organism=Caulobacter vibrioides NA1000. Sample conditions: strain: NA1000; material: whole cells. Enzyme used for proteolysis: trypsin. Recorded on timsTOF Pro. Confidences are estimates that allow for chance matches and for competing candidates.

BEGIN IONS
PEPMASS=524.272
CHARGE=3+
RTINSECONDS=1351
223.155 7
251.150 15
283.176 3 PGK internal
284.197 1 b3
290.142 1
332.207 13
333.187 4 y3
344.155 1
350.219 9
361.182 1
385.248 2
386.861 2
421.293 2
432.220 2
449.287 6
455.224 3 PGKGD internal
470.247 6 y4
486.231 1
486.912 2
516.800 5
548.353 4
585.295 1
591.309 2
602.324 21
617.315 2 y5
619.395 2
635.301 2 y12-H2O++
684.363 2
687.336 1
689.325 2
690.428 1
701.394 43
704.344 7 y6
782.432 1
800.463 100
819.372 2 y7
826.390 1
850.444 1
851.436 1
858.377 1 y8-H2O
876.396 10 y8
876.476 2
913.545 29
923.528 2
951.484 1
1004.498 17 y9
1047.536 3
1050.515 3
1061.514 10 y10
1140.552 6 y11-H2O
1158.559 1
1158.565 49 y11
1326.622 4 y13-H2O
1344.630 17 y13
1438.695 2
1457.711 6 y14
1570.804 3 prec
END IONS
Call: LLGEPGKGDSFHTGR
Confidence in the match: 99%
Not ruled out: none
Modified residues: none | Chemical formula: C68H107N21O22 | Share of listed intensity explained: 34% | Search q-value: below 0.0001 | Measured neutral mass: 1569.794 Da | Order not shown by the fragments: T13-R15